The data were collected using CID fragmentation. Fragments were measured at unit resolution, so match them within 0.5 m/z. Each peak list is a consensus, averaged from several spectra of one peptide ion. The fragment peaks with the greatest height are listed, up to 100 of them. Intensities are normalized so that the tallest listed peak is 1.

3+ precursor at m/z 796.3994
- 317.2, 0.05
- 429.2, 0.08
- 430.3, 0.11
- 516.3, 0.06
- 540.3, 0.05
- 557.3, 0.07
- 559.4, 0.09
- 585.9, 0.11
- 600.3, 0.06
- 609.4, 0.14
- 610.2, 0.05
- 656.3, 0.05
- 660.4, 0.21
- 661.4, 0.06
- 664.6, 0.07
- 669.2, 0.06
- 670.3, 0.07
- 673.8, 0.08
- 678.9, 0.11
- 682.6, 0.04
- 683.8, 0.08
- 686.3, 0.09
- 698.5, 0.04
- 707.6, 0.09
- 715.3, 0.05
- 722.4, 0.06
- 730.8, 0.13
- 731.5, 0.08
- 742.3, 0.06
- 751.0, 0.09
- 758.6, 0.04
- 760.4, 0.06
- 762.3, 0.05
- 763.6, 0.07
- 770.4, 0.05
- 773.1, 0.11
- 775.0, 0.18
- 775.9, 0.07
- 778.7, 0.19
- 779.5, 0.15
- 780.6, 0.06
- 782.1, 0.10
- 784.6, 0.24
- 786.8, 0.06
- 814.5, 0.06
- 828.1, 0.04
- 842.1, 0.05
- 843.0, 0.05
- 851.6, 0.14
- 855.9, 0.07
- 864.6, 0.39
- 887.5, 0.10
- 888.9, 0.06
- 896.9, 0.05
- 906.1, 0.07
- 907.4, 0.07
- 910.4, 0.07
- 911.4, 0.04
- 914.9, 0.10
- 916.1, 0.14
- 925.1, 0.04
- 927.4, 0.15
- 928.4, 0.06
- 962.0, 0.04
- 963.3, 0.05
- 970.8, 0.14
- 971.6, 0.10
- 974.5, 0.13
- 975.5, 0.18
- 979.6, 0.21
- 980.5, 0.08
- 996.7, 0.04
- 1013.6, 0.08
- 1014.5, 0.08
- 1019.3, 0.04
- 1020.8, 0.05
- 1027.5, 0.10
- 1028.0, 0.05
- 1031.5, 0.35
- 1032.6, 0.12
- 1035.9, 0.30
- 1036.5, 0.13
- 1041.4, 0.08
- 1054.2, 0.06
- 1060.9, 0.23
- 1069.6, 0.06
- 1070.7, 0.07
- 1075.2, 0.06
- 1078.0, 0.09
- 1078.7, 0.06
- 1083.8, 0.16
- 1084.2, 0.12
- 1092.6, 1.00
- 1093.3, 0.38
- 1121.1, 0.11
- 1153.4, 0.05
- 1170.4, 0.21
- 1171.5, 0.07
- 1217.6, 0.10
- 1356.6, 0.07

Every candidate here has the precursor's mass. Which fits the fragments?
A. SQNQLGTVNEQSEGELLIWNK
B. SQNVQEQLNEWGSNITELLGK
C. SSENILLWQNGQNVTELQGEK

The peptide is SQNVQEQLNEWGSNITELLGK (B).

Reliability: very strong
Fragment annotation: {"b19^2+": 1092.6, "b15^2+": 864.6, "y10": 1031.5, "b18^2+": 1035.9, "b17^2+": 979.6, "b10": 1170.4, "y6": 660.4, "b8": 927.4, "y16^2+": 916.1, "y15^2+": 851.6, "y11^2+": 609.4, "y13^2+": 730.8, "y9": 974.5, "y10 isotope": 1032.6, "b10^2+": 585.9, "b20^2+": 1121.1, "b11^2+": 678.9, "y4": 430.3, "y11": 1217.6, "y8": 887.5, "b16^2+": 914.9, "b13^2+": 751.0, "b6": 686.3, "b12^2+": 707.6, "y5": 559.4, "y10-NH3": 1014.5, "b4": 429.2, "y12^2+": 673.8, "b9": 1041.4, "b8-NH3": 910.4, "b10 isotope": 1171.5, "b11": 1356.6, "b5": 557.3, "b8 isotope": 928.4, "y10^2+": 516.3, "b6-NH3": 669.2, "y6 isotope": 661.4, "y3": 317.2, "b8-NH3 isotope": 911.4}